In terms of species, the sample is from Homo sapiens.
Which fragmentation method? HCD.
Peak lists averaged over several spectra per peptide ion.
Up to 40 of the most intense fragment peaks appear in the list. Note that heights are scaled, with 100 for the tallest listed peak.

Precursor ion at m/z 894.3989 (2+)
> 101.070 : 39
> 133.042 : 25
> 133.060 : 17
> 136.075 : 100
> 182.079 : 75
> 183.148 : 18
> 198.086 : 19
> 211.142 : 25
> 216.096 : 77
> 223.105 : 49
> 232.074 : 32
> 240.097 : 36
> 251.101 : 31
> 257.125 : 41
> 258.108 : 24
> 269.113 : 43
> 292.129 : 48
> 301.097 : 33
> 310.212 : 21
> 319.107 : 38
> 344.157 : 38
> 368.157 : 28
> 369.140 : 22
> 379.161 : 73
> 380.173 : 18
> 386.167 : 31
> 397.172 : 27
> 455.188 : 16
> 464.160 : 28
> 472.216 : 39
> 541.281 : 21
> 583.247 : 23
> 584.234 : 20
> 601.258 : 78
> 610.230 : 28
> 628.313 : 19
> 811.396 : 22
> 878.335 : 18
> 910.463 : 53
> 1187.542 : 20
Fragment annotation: {"182.08": "y1 +Y", "269.11": "y2 +S", "397.17": "y3 +Q", "878.34": "y7", "1187.54": "y10 +PLV", "216.10": "b2 +SQ", "344.16": "b3 +Q", "472.22": "b4 +Q", "601.26": "b5 +E", "811.40": "b7 +PL", "910.46": "b8 +V", "251.10": "y2-H2O", "379.16": "y3-H2O", "198.09": "b2-H2O", "455.19": "b4-NH3", "583.25": "b5-H2O", "584.23": "b5-NH3", "183.15": "PL-CO internal", "211.14": "PL internal", "232.07": "C(cam)A internal", "240.10": "QE-H2O internal", "257.13": "QQ internal", "258.11": "QE internal", "292.13": "YQ internal", "301.10": "C(cam)AS-H2O internal", "310.21": "PLV internal", "319.11": "C(cam)AS internal", "368.16": "QQE-H2O internal", "386.17": "QQE internal", "541.28": "PLVC(cam)A internal", "628.31": "PLVC(cam)AS internal", "101.07": "imm(Q)", "133.04": "imm(C(cam))", "136.08": "imm(Y)"}
What it could be:
1. SQQQEPLVC(cam)ASYQSY 99%
Calculated mass: 1786.7832 Da
From protein: Keratin, type I cuticular Ha3-I (KRT33A, O76009)
Species: Homo sapiens
Order taken from the database: S1-Q2, P6-L7, C9-Y12